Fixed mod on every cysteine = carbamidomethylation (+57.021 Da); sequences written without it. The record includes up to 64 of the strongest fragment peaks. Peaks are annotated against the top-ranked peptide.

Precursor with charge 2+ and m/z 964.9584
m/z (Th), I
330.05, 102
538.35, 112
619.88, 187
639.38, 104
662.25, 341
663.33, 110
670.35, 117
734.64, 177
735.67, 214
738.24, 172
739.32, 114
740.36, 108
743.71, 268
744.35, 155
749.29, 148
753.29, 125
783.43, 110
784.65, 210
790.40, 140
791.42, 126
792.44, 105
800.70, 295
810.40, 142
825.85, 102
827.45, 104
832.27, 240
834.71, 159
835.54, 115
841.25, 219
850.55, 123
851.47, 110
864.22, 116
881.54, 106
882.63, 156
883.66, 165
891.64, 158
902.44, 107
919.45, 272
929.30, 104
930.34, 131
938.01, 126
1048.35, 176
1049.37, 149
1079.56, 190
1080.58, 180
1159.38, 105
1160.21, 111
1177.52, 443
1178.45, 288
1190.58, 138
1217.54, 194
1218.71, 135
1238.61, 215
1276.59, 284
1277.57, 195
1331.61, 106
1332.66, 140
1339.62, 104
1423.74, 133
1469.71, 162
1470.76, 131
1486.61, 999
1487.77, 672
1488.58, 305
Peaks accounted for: {"662.25": "y5+", "790.40": "y6+ +Q", "919.45": "y7+ +E", "1048.35": "y8+ +E", "1177.52": "y9+ +E", "1276.59": "y10+ +V", "1486.61": "y12+ +PI", "330.05": "b3+ +EEA", "881.54": "b8+", "1423.74": "b12+", "902.44": "y7-NH3+", "891.64": "b15++ or y15-H2O++", "663.33": "y5+ M+1", "1049.37": "y8+ M+1", "1178.45": "y9+ M+1", "1277.57": "y10+ M+1", "1487.77": "y12+ M+1"}
Rank 1: EEALPIVEEEQRQETE [99%]
Molecular formula: C80H129N21O34 | Theoretical neutral mass: 1927.9011 Da | Precursor error: +0.6 ppm | Cleavages seen: 9 of 15 | Organism: Trypanosoma cruzi | Measured neutral mass: 1927.902 Da | Stretches of unproven order: E1-A3, P5-I6, Q13-E16

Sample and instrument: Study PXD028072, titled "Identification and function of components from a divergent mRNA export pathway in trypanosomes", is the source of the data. Sample origin: Trypanosoma cruzi Dm28c. Sample details: strain: Dm28c; genotype: wild type. Enzyme used for proteolysis: trypsin. Recorded on LTQ Orbitrap XL ETD. The fragment scans are low resolution (about ±0.5 m/z).